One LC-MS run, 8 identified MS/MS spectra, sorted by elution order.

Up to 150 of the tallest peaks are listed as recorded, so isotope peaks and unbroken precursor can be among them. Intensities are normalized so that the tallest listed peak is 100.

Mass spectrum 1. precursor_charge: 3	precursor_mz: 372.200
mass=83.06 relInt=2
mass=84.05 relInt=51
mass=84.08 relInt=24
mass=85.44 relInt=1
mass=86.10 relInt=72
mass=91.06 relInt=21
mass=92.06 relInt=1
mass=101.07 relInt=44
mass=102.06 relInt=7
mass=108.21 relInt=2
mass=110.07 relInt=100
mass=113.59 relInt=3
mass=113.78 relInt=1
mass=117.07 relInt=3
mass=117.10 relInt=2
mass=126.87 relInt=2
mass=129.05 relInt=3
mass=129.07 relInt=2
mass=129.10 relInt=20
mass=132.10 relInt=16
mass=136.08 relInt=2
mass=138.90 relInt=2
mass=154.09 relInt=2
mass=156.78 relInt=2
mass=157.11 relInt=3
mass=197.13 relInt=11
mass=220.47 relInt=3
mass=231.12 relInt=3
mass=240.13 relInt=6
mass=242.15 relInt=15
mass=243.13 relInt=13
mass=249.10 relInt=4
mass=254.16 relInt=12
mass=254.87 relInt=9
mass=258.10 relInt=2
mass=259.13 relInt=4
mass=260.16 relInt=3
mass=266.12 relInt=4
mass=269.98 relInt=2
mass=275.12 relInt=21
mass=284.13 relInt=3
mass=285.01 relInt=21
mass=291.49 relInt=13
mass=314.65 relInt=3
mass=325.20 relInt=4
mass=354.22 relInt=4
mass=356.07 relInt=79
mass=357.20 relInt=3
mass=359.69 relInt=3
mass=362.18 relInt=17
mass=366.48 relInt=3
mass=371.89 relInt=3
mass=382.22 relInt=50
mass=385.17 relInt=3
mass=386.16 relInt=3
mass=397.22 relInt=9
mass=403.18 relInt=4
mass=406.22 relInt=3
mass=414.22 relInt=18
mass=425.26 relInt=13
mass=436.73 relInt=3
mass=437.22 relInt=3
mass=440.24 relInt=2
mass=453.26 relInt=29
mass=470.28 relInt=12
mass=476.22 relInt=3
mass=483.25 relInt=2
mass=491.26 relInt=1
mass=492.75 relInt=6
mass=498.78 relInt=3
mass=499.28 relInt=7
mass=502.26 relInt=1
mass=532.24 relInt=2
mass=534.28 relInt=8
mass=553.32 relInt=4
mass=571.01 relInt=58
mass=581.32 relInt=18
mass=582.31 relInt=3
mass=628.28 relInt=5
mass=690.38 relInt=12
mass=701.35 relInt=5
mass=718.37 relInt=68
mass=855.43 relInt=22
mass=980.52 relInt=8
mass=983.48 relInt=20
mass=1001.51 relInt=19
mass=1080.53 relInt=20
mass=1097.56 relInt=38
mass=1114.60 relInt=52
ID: RPAGAQHHQL
ID confidence: near certain
Runners-up: none
Ions assigned: 84.05 -> imm(Q-NH3), 86.10 -> imm(L/I), 101.07 -> imm(Q), 110.07 -> imm(H), 132.10 -> y1+, 242.15 -> y2-H2O+, 243.13 -> y2-NH3+, 254.16 -> b2+, 259.13 -> y4-NH3++, 260.16 -> y2+, 325.20 -> b3+, 354.22 -> a4+, 359.69 -> b7++, 382.22 -> b4+, 397.22 -> y3+, 403.18 -> int(QHH), 425.26 -> a5+, 453.26 -> b5+, 483.25 -> b9-H2O++, 534.28 -> y4+, 553.32 -> a6+, 581.32 -> b6+, 690.38 -> a7+, 701.35 -> b7-NH3+, 718.37 -> b7+, 855.43 -> b8+, 983.48 -> b9+

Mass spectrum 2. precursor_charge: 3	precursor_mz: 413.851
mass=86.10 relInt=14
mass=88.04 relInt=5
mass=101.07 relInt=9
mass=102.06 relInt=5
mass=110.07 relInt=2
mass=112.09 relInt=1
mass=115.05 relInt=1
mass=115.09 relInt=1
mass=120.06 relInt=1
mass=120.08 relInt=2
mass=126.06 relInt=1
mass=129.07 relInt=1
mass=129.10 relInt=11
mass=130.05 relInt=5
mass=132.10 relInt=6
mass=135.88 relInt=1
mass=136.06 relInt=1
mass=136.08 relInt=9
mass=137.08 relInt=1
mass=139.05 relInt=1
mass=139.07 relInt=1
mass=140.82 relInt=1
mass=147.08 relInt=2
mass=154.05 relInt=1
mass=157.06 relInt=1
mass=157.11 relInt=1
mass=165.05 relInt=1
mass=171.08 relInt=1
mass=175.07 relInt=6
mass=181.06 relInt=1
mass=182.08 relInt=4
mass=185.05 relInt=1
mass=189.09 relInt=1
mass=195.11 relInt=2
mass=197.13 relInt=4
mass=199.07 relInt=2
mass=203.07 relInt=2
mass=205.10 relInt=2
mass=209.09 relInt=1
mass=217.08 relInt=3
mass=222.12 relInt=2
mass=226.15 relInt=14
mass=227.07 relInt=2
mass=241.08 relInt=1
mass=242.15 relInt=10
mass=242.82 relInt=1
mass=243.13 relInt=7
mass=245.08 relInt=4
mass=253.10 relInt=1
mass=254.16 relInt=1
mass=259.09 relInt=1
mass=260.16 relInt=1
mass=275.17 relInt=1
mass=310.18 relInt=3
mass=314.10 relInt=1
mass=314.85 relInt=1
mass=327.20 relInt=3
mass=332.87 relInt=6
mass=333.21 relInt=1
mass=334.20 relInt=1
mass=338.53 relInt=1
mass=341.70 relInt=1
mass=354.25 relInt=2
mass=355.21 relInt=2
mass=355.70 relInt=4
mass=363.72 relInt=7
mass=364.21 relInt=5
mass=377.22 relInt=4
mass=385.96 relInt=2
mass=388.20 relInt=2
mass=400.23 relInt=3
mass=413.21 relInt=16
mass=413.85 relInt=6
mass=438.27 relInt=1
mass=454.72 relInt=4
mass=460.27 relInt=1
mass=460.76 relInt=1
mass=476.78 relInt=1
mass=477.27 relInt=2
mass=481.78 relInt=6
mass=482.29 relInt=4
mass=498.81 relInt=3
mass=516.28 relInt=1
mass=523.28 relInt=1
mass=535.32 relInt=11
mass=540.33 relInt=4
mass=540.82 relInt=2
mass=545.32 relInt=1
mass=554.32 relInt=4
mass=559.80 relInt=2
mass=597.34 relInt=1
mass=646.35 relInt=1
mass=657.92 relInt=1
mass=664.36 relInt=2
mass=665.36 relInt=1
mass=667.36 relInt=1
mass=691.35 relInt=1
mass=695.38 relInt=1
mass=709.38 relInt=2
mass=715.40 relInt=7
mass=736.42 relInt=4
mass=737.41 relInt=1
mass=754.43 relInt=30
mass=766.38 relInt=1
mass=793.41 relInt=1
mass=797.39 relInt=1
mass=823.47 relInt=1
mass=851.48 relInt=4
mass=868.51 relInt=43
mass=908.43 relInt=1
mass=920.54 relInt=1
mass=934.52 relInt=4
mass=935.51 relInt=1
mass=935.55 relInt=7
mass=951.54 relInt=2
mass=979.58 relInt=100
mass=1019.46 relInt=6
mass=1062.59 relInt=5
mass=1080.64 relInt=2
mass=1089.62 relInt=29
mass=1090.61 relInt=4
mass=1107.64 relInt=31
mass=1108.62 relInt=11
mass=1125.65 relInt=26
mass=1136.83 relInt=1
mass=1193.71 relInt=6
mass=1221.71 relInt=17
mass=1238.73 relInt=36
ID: DSEDEEPKKY
ID confidence: very likely
Runners-up: none
Ions assigned: 88.04 -> a1+, 102.06 -> imm(E), 136.08 -> imm(Y), 137.08 -> imm(Y) isotope, 147.08 -> y2-NH3++, 175.07 -> a2+, 182.08 -> y1+, 185.05 -> b2-H2O+, 203.07 -> b2+, 310.18 -> y2+, 314.10 -> b3-H2O+, 388.20 -> y6-H2O++, 438.27 -> y3+, 454.72 -> y7++, 535.32 -> y4+, 646.35 -> y5-H2O+, 664.36 -> y5+, 665.36 -> y5+ isotope, 793.41 -> y6+, 908.43 -> y7+, 1019.46 -> y8-H2O+

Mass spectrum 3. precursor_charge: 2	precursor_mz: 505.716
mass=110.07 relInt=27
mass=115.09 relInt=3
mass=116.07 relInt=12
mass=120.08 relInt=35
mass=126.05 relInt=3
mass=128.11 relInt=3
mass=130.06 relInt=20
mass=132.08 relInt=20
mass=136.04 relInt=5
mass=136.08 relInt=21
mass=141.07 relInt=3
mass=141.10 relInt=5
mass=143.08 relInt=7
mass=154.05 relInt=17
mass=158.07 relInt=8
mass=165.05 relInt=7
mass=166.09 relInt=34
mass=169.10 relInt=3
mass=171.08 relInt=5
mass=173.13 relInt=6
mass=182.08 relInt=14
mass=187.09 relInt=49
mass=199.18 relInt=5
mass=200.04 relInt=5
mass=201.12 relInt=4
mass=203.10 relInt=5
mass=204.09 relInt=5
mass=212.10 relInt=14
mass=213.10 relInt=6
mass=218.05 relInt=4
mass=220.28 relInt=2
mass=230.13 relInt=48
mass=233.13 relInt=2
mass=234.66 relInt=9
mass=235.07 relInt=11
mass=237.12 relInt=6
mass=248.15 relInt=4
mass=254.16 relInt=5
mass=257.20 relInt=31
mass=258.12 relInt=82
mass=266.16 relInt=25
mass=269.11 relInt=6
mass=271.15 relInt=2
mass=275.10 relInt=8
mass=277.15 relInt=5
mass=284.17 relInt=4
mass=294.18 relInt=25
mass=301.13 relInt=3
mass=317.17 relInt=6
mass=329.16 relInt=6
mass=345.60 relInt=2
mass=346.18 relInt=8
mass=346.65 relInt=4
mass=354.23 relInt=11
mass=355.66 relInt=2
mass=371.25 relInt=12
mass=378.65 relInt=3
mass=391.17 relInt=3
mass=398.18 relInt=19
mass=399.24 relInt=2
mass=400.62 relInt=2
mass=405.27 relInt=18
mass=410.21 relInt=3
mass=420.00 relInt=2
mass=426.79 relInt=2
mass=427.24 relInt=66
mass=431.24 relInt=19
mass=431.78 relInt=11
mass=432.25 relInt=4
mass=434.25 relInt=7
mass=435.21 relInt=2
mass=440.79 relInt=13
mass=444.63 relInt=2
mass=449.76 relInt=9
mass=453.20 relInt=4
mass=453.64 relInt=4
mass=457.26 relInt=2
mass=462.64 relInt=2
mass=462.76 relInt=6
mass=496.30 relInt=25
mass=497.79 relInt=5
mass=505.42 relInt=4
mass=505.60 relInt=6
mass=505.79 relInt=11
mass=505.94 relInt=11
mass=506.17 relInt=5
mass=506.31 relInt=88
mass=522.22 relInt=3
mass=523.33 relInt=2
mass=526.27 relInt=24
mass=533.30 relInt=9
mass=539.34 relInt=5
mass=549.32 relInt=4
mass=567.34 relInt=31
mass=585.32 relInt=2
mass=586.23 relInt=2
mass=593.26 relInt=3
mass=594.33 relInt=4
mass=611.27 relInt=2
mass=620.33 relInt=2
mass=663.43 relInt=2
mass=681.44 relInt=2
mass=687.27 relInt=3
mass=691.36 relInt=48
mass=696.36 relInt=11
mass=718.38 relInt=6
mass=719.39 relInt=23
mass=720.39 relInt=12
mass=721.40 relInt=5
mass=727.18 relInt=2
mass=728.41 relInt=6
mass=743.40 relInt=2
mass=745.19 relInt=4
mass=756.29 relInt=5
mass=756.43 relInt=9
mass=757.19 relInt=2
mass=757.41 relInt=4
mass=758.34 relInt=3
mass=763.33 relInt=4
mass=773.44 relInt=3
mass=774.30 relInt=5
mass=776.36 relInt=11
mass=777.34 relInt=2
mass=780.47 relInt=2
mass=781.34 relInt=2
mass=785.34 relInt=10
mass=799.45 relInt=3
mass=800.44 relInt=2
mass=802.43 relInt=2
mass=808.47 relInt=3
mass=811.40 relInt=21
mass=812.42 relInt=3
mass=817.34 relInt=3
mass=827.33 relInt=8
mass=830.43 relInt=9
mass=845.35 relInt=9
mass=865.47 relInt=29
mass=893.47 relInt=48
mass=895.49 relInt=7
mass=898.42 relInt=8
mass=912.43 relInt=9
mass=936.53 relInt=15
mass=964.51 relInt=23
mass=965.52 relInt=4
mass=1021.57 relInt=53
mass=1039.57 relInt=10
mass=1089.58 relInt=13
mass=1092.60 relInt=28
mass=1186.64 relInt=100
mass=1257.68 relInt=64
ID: SM(+15.99)VDHTSAF
ID confidence: very likely
Runners-up: none
Ions assigned: 110.07 -> imm(H), 120.08 -> imm(F), 166.09 -> y1+, 171.08 -> b2-CH4SO+, 235.07 -> b2+, 237.12 -> y2+, 378.65 -> b7-H2O++, 586.23 -> b5+, 687.27 -> b6+, 756.29 -> b7-H2O+, 758.34 -> y7-H2O+, 774.30 -> b7+, 776.36 -> y7+, 827.33 -> b8-H2O+, 845.35 -> b8+

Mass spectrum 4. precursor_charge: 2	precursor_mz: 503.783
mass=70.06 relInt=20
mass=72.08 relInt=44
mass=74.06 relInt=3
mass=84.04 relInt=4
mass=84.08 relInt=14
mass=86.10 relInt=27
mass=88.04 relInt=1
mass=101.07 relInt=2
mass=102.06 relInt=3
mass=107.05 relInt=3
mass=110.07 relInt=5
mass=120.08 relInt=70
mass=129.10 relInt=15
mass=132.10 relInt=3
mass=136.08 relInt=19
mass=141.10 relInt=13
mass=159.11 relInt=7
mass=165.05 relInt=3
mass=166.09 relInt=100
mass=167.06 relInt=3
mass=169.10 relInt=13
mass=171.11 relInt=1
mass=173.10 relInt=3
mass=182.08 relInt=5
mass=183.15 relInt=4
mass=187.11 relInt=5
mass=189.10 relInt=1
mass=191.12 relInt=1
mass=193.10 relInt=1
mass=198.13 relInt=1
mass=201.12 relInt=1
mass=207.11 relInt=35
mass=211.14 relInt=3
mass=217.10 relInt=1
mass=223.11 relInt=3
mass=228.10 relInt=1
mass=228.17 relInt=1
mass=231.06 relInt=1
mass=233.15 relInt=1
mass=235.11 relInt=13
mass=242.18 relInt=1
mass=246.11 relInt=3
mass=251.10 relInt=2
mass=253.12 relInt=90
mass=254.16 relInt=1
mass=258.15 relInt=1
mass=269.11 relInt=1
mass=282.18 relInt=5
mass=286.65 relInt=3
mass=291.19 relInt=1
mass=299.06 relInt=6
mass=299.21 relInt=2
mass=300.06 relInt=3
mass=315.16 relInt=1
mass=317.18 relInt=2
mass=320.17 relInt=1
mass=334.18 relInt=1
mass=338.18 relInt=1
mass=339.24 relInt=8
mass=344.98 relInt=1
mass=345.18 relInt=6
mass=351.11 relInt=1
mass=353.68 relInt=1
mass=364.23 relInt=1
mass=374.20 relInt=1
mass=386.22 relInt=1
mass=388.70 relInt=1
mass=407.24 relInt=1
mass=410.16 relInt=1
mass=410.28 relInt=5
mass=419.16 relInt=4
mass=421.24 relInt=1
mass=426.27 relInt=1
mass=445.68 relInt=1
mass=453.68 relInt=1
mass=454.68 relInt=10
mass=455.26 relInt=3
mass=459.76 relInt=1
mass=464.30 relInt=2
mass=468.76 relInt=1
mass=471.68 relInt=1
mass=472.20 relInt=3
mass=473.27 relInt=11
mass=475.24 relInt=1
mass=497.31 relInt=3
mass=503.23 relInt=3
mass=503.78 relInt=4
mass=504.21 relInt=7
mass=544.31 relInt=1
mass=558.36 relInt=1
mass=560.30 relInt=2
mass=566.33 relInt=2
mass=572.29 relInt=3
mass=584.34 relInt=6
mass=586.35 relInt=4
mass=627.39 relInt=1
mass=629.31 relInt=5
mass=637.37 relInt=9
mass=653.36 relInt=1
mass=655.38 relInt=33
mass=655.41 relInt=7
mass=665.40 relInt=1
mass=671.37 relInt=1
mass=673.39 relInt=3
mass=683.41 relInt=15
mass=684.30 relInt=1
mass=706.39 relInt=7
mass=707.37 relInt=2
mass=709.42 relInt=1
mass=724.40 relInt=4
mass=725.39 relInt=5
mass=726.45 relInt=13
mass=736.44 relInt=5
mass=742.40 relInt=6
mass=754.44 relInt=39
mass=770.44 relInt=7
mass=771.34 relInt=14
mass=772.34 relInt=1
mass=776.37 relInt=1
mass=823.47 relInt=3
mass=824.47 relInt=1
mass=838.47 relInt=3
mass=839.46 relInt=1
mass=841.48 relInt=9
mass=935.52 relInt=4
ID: APLKSSAVSF
ID confidence: near certain
Runners-up: none
Ions assigned: 70.06 -> imm(P), 72.08 -> imm(V), 84.08 -> imm(K-NH3), 86.10 -> imm(L/I), 120.08 -> imm(F), 141.10 -> a2+, 159.11 -> int(VS-CO), 166.09 -> y1+, 169.10 -> b2+, 171.11 -> int(AV), 183.15 -> int(PL-CO), 187.11 -> int(VS), 211.14 -> int(PL), 228.10 -> int(SSA-H2O), 235.11 -> y2-H2O+, 242.18 -> int(LK), 246.11 -> int(SSA), 253.12 -> y2+, 258.15 -> int(SAV), 282.18 -> b3+, 334.18 -> y3-H2O+, 339.24 -> int(PLK), 345.18 -> int(SSAV), 374.20 -> int(KSSA), 410.28 -> b4+, 426.27 -> int(PLKS), 497.31 -> b5+, 503.78 -> parent++, 566.33 -> b6-H2O+, 584.34 -> b6+, 627.39 -> a7+, 637.37 -> b7-H2O+, 655.38 -> b7+, 707.37 -> y7-H2O+, 725.39 -> y7+, 736.44 -> b8-H2O+, 754.44 -> b8+, 823.47 -> b9-H2O+, 824.47 -> b9-H2O+ isotope, 838.47 -> y8+, 841.48 -> b9+, 935.52 -> y9+

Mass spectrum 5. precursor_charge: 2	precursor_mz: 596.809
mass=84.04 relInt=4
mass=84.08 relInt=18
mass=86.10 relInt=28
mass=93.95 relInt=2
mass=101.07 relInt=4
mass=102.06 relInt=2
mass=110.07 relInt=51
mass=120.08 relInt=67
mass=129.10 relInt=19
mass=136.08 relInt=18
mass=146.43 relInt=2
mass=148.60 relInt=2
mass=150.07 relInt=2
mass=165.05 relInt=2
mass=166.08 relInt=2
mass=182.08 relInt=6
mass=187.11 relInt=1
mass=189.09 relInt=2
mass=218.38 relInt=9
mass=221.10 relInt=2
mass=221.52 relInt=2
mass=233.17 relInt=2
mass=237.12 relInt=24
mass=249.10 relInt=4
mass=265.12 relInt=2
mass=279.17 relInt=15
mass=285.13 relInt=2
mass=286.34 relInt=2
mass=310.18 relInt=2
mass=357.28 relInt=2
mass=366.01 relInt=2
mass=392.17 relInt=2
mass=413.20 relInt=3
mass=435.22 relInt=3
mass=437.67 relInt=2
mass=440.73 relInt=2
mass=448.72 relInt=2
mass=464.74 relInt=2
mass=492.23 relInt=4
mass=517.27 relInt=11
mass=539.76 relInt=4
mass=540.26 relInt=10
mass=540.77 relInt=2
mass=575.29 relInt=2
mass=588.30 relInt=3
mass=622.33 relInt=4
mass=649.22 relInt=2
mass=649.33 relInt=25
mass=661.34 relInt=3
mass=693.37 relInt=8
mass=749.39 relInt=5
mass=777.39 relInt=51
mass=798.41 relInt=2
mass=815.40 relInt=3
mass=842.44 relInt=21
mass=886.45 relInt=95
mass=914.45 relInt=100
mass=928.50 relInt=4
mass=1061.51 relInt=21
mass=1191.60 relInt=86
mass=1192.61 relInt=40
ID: TYLRDQHFL
ID confidence: near certain
Runners-up: none
Ions assigned: 84.04 -> imm(Q-NH3), 86.10 -> imm(L/I), 101.07 -> imm(Q), 110.07 -> imm(H), 120.08 -> imm(F), 136.08 -> imm(Y), 237.12 -> a2+, 265.12 -> b2+, 279.17 -> y2+, 413.20 -> int(QHF), 448.72 -> b7-H2O++, 588.30 -> parent-NH3++, 649.33 -> b5+, 749.39 -> a6+, 777.39 -> b6+, 914.45 -> b7+, 928.50 -> y7+, 1061.51 -> b8+, 1192.61 -> parent+

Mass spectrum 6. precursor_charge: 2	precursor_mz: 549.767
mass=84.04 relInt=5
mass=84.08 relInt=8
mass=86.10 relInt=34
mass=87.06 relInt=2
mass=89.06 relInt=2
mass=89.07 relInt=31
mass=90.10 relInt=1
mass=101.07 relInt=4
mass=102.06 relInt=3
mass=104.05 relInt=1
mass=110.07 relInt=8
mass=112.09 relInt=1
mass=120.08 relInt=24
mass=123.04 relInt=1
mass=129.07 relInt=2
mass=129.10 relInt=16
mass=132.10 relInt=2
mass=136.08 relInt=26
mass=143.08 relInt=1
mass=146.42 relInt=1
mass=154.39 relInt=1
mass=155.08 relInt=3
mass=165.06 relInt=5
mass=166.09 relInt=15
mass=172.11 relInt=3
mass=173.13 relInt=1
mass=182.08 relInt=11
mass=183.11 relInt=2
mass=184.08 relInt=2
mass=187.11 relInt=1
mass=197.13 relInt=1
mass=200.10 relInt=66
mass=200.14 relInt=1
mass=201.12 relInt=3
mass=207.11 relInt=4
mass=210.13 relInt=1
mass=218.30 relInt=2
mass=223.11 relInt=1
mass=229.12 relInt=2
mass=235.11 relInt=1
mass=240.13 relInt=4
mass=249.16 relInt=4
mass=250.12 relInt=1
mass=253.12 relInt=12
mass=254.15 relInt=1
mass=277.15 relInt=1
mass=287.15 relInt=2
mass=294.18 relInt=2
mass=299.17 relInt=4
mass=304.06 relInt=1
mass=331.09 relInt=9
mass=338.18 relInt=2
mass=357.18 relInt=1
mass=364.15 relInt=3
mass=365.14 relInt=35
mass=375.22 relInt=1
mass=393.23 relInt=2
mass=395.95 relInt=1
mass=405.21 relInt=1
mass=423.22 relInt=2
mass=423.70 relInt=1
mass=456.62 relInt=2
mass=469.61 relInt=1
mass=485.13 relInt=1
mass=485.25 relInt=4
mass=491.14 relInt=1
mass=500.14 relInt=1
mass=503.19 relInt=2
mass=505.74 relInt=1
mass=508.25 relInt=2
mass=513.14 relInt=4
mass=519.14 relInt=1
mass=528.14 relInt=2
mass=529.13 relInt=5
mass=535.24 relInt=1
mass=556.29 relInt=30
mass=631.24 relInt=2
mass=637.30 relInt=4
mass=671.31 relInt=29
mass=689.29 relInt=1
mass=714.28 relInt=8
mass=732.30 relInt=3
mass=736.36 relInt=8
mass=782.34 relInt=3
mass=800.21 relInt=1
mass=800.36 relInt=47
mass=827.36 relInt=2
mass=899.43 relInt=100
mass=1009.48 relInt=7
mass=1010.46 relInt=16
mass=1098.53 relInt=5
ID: AQVEDAFRY
ID confidence: near certain
Runners-up: none
Ions assigned: 84.04 -> imm(E-H2O), 101.07 -> imm(Q), 102.06 -> imm(E), 112.09 -> imm(R-NH3), 120.08 -> imm(F), 136.08 -> imm(Y), 172.11 -> a2+, 182.08 -> y1+, 200.10 -> b2+, 201.12 -> int(VE-CO), 229.12 -> int(VE), 299.17 -> b3+, 338.18 -> y2+, 357.18 -> int(QVE), 375.22 -> int(AFR), 485.25 -> y3+, 556.29 -> y4+, 671.31 -> y5+, 782.34 -> y6-H2O+, 800.36 -> y6+, 899.43 -> y7+, 1009.48 -> y8-H2O+, 1010.46 -> y8-NH3+

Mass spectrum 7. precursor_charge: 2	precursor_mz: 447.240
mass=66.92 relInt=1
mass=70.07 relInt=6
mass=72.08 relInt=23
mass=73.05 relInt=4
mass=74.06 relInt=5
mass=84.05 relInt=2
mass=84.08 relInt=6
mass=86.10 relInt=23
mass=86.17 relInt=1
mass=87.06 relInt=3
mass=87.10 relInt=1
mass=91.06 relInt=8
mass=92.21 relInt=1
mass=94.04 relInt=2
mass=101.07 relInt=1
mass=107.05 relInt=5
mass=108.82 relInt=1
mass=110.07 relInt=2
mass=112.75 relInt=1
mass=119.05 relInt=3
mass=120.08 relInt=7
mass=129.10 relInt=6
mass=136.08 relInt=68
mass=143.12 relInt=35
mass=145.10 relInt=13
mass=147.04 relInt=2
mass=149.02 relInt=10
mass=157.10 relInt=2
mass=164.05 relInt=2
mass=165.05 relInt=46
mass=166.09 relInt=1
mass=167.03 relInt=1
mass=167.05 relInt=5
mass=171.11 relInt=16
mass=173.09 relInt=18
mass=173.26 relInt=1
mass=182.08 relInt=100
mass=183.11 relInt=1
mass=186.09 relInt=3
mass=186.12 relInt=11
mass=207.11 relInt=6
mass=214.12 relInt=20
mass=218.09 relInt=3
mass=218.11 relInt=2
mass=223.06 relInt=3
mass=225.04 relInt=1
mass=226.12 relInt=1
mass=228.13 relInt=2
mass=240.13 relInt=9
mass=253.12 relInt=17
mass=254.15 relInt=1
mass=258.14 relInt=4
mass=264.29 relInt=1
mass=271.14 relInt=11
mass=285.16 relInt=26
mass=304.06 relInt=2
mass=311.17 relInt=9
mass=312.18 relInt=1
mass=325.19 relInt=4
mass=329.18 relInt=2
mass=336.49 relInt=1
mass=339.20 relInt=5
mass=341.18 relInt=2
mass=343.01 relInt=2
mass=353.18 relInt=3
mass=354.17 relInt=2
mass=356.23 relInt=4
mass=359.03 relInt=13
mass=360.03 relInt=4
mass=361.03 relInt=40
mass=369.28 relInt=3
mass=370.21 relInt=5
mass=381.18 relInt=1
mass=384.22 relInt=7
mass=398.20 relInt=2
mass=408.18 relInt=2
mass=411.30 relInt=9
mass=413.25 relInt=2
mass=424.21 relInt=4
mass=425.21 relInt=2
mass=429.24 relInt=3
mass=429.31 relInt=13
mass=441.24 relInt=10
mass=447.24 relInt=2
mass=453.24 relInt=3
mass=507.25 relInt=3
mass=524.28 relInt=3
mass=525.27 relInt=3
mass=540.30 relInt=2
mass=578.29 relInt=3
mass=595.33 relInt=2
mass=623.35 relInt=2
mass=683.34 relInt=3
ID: AVNVGVTAY
ID confidence: near certain
Runners-up: none
Ions assigned: 72.08 -> imm(V), 74.06 -> imm(T), 87.06 -> imm(N), 129.10 -> int(VG-CO), 136.08 -> imm(Y), 143.12 -> a2+, 145.10 -> int(TA-CO), 157.10 -> int(VG), 171.11 -> b2+, 173.09 -> int(TA), 182.08 -> y1+, 186.12 -> int(VN-CO), 214.12 -> int(VN), 240.13 -> int(GVT-H2O), 253.12 -> y2+, 258.14 -> int(GVT), 271.14 -> int(NVG), 285.16 -> b3+, 329.18 -> int(GVTA), 354.17 -> y3+, 356.23 -> a4+, 370.21 -> int(VNVG), 384.22 -> b4+, 413.25 -> a5+, 424.21 -> b5-NH3+, 425.21 -> b5-NH3+ isotope, 441.24 -> b5+, 447.24 -> parent++, 623.35 -> b7-H2O+

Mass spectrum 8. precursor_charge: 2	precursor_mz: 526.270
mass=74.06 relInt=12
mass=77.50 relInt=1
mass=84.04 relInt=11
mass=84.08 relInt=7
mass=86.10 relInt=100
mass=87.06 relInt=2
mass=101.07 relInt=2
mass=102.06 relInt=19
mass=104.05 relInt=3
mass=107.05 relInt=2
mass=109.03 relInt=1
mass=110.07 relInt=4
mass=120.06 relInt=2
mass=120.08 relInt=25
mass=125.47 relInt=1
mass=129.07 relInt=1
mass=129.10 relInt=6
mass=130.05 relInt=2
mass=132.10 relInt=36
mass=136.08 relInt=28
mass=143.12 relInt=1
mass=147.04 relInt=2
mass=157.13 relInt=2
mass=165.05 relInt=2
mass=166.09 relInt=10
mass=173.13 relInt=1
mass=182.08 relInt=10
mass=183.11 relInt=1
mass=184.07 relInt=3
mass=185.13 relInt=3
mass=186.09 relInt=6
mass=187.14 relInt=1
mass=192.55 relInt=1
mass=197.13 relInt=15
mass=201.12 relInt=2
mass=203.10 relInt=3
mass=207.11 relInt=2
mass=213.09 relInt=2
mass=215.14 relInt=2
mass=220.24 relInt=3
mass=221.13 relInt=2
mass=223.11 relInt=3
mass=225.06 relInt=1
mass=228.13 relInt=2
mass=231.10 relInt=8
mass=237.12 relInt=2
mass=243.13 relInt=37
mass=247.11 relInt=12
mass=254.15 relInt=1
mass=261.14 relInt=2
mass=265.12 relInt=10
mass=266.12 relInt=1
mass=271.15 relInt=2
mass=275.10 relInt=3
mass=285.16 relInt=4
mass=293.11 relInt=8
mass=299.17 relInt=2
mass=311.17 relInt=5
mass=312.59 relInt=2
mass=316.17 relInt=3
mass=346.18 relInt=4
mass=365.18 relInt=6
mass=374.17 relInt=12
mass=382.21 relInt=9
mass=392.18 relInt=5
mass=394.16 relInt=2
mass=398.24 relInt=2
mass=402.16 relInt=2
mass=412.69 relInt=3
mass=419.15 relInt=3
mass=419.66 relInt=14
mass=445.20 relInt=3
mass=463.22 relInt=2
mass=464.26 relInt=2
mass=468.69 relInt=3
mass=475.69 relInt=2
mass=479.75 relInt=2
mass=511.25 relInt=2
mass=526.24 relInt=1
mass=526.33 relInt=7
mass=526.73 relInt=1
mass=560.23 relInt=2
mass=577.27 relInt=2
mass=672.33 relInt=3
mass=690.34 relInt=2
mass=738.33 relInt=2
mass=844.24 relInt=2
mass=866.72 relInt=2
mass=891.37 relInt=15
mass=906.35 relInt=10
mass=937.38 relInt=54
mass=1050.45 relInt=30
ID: EYVANLTEL
ID confidence: near certain
Runners-up: none
Ions assigned: 74.06 -> imm(T), 84.04 -> imm(E-H2O), 86.10 -> imm(L/I), 87.06 -> imm(N), 102.06 -> a1+, 132.10 -> y1+, 136.08 -> imm(Y), 186.09 -> int(AN), 187.14 -> int(LT-CO), 197.13 -> int(LT-H2O), 203.10 -> int(TE-CO), 213.09 -> int(TE-H2O), 215.14 -> int(LT), 228.13 -> int(NL), 231.10 -> int(TE), 243.13 -> y2-H2O+, 261.14 -> y2+, 265.12 -> a2+, 266.12 -> a2+ isotope, 275.10 -> b2-H2O+, 285.16 -> int(VAN), 293.11 -> b2+, 299.17 -> int(ANL), 374.17 -> b3-H2O+, 392.18 -> b3+, 445.20 -> b4-H2O+, 463.22 -> b4+, 560.23 -> b5-NH3+, 577.27 -> b5+, 672.33 -> b6-H2O+, 690.34 -> b6+

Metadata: organism=Homo sapiens. Keep in mind that nobody digested this sample with a protease before measuring it. These spectra were measured on orbitrap.